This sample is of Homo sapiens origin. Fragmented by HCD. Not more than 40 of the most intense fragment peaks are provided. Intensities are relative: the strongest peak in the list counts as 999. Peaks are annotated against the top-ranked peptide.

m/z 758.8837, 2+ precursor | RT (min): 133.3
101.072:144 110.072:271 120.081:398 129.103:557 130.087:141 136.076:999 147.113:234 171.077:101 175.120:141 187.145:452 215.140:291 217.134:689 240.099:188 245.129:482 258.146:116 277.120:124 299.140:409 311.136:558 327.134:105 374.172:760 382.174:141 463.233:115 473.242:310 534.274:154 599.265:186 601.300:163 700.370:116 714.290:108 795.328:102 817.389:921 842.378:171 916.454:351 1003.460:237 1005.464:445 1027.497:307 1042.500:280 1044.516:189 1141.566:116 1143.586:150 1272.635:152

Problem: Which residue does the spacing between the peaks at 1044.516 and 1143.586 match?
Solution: Gap of 99.070 observed, consistent with residue mass 99.068 for valine (V).

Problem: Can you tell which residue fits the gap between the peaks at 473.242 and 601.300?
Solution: The two peaks differ by 128.058; this matches glutamine (Q), residue mass 128.059.

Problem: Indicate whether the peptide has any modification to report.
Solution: No, nothing to report.

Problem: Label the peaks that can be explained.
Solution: y1 at 147.113 | y4 at 463.233 | y5 at 534.274 | y8 at 817.389 | y9 at 916.454 | y10 at 1044.516 | y11 at 1143.586 | y12 at 1272.635 | b2 at 245.129 | b3 at 374.172 | b4 at 473.242 | b5 at 601.300 | b6 at 700.370 | y1-H2O at 129.103 | y1-NH3 at 130.087 | y2-NH3 at 258.146 | y10-NH3 at 1027.497 | a2 at 217.134 | internal-FE at 277.120 | immonium Q at 101.072 | immonium F at 120.081

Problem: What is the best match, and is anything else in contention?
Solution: PFEVQVGPEAGMQK
Estimated probability: 99%
Close rivals: none

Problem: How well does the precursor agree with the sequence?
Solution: The mass error is +9.0 ppm, as the calculated m/z is 758.8769.

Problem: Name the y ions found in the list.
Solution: y1, y4, y5, y8, y9, y10, y11 and y12.

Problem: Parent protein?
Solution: Filamin-B (FLNB, O75369), residues 538 to 551.

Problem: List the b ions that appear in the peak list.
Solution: b2, b3, b4, b5 and b6.